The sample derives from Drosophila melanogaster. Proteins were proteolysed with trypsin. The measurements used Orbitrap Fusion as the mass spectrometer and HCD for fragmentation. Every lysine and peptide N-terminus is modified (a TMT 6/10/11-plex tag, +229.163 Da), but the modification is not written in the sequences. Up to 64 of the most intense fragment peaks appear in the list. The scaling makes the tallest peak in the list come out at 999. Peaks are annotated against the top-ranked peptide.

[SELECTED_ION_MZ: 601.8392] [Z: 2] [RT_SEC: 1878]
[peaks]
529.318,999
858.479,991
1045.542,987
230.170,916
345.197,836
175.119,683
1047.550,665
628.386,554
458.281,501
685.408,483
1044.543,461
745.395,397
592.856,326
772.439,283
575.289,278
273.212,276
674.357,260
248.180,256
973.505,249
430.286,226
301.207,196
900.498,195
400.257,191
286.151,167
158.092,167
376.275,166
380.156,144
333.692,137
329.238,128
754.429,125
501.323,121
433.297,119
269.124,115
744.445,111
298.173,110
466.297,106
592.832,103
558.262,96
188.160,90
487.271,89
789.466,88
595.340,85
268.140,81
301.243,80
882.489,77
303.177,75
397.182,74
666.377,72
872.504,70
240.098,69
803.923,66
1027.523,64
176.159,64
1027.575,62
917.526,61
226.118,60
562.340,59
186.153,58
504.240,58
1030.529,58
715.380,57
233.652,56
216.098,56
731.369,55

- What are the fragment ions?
  175.12	y1
303.18	y2
575.29	y5
674.36	y6
745.40	y7
858.48	y8
345.20	b1
458.28	b2
529.32	b3
628.39	b4
685.41	b5
772.44	b6
900.50	b7
158.09	y1-NH3
286.15	y2-NH3
558.26	y5-NH3
754.43	b6-H2O
882.49	b7-H2O
430.29	a2
501.32	a3
744.45	a6
872.50	a7
592.83	parent-H2O++
216.10	int SQ
230.17	tag ion

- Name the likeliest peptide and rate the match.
  DLAVGSQQR (confidence 99%)

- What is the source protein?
  Myb-binding protein 1A (Mybbp1A, Q9W5E4), residues 161 to 169 (shared; other genes: 1).

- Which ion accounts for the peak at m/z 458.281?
  The signal at m/z 458.281 corresponds to b2, namely the first 2 residues (DL), charge 1+.